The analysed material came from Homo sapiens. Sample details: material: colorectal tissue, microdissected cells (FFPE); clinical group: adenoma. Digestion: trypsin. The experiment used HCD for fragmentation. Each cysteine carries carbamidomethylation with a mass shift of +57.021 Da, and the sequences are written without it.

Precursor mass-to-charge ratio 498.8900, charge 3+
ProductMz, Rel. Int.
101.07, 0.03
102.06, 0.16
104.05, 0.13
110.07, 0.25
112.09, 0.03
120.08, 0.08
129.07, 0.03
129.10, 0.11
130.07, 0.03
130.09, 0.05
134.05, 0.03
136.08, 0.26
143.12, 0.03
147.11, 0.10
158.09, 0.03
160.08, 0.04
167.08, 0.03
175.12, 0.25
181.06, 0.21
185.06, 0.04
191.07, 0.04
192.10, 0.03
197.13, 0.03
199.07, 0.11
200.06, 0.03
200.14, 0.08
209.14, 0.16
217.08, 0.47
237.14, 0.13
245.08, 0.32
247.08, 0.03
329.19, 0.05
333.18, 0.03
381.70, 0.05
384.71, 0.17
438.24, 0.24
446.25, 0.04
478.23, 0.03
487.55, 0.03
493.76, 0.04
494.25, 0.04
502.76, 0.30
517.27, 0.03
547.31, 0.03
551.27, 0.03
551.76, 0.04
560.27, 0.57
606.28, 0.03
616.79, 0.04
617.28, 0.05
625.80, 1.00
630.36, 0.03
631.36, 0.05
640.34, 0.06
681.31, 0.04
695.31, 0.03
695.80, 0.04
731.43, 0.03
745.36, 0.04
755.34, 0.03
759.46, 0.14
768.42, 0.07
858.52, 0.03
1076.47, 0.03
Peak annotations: 175.12 is y1+ +R, 478.23 is y4+ +SSE, 606.28 is y5+ +Q, 381.70 is y6++ +R, 438.24 is y7++ +L, 502.76 is y8++ +E, 560.27 is y9++ +D, 625.80 is y10++ +M, 245.08 is b2+ +DE, 158.09 is y1-NH3+, 745.36 is y6-NH3+, 493.76 is y8-H2O++, 494.25 is y8-NH3++, 551.27 is y9-H2O++, 551.76 is y9-NH3++, 616.79 is y10-H2O++, 617.28 is y10-NH3++, 681.31 is y11-H2O++, 217.08 is a2+, 247.08 is int. MD, 101.07 is immonium Q, 102.06 is immonium E, 104.05 is immonium M, 112.09 is immonium R-NH3
Candidate peptides: {"DEMDELRQSSER": "secure"}
Modifications: none
Calculated monoisotopic mass: 1493.6416 Da
Species: Homo sapiens
Neutral mass: 1493.648 Da